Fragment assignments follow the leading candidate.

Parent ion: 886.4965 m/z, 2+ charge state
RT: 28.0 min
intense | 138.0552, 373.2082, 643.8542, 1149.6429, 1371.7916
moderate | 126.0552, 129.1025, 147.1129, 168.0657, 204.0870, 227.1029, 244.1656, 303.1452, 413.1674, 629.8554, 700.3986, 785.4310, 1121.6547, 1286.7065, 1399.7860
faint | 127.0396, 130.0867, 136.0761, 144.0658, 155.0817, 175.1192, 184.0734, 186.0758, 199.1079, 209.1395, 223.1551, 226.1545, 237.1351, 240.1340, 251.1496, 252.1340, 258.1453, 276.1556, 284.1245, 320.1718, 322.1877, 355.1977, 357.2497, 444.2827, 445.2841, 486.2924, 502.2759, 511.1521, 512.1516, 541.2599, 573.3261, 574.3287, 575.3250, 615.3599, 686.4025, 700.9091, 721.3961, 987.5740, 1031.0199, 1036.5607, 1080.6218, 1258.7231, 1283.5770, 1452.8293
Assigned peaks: 129.10 is y1-H2O; 130.09 is y1-NH3; 136.08 is imm(Y); 147.11 is y1; 155.08 is int. PG; 199.11 is int. TP; 223.16 is int. IH-CO; 227.10 is int. PE; 251.15 is int. IH; 252.13 is int. PPG; 258.15 is y2-H2O; 276.16 is y2; 303.15 is b2-NH3; 320.17 is b2; 355.20 is y3-H2O; 373.21 is y3; 486.29 is y4; 502.28 is int. PPGIH; 575.33 is b11++; 615.36 is int. PPGIHI; 643.85 is b12++; 700.40 is b13++; 785.43 is b7; 1036.56 is b10; 1121.65 is a11; 1149.64 is b11; 1258.72 is y12; 1286.71 is b12; 1371.79 is a13; 1399.79 is b13; 1452.83 is y14
Peptide matches:
* YRPPVATPPGIHIPEK (high)
PTMs: none; Formula: C83H130N22O21; Monoisotopic mass: 1770.9781 Da; Mass error: +0.2 ppm; Bonds covered: 9 of 15; Measured neutral mass: 1770.978 Da; Specificity: one end was not made by the enzyme; Residues whose order the peaks leave open: Y1-R2, V5-T7, P8-G10

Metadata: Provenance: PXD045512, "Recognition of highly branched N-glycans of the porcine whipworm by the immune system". The biological material was derived from Trichuris suis. The protein sample was treated with trypsin for digestion. Which instrument? Q Exactive.